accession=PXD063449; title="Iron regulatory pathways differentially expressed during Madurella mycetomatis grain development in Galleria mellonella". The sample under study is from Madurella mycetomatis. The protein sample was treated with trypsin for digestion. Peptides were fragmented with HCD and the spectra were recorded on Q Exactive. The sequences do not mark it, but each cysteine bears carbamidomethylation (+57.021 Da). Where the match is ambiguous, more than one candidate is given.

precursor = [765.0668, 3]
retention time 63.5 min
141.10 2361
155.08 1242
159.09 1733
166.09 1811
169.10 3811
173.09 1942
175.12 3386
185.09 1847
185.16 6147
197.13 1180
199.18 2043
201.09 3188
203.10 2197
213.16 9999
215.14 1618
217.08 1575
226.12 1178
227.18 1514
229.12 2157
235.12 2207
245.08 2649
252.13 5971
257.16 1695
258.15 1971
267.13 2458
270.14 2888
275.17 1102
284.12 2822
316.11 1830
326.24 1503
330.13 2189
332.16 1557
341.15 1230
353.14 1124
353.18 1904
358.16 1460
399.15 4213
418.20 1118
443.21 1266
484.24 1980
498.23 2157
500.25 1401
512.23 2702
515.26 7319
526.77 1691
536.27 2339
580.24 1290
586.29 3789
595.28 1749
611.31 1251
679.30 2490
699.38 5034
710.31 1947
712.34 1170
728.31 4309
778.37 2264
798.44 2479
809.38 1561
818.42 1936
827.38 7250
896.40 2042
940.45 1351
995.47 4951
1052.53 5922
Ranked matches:
  AEELLWGKGPEDGLVLAPGADR - 0.90
Modified residues: none | Elemental formula: C102H161N27O33 | Theoretical neutral mass: 2292.1750 Da | Mass error: +1.6 ppm | Share of listed intensity explained: 30% | Cleavages seen: 9 of 21 | Precursor neutral mass: 2292.179 Da
Annotated peaks: 175.12 is y1 | 418.20 is y4 | 515.26 is y5 | 586.29 is y6 | 699.38 is y7 | 798.44 is y8 | 201.09 is b2 | 330.13 is b3 | 443.21 is b4 | 498.23 is y5-NH3 | 173.09 is a2 | 226.12 is internal-APG | 284.12 is internal-GPE | 326.24 is internal-LVL | 341.15 is internal-PGAD | 399.15 is internal-GPED | 512.23 is internal-PEDGL | 159.09 is W immonium